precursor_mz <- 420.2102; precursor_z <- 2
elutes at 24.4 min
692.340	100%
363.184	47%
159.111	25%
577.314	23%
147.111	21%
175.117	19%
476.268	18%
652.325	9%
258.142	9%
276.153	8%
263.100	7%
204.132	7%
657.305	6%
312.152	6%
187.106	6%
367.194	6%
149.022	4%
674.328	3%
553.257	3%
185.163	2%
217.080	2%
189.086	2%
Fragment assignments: no ion series assigned
Proposed sequence: no confident match

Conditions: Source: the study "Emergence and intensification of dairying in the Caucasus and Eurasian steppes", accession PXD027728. Organism(s): Homo sapiens. The proteins had been digested by trypsin. The instrument used was Q Exactive.